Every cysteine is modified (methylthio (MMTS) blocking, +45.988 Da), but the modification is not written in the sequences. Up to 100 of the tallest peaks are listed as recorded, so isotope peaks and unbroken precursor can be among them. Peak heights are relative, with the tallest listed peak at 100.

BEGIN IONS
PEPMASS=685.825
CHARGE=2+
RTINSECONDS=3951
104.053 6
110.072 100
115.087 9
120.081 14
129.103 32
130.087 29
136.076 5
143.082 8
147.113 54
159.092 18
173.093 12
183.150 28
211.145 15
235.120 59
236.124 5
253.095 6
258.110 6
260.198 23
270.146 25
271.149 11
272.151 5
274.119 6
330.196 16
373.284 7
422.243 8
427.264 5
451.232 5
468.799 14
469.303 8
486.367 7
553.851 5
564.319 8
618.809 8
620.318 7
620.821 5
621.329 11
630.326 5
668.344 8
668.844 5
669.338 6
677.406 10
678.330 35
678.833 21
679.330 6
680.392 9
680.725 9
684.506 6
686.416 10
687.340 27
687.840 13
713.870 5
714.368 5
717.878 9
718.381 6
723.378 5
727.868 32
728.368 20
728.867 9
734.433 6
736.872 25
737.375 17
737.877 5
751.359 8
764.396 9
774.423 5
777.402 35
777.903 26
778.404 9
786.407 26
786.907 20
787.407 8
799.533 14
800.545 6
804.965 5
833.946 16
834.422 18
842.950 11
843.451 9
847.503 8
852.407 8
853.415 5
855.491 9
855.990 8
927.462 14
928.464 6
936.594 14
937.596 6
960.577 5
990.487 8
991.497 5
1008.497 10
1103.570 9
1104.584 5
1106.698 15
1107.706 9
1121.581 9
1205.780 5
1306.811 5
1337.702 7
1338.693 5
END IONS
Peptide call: AADWYNDIFQK - fair, 80%; else something else - speculative, 20%
Peak annotations: 147.113: y1; 422.243: y3; 764.396: y6; 927.462: y7; 143.082: b2; 258.110: b3; 129.103: y1-H2O; 130.087: y1-NH3; 115.087: a2; 120.081: imm F; 136.076: imm Y; 159.092: imm W; 928.464: y7 isotope

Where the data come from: In terms of species, the sample is from Saccharomyces cerevisiae. The sample: material: mitochondria; method: Orbitrap Exploris 480, DDA positive mode. Peptides were generated by digestion with trypsin.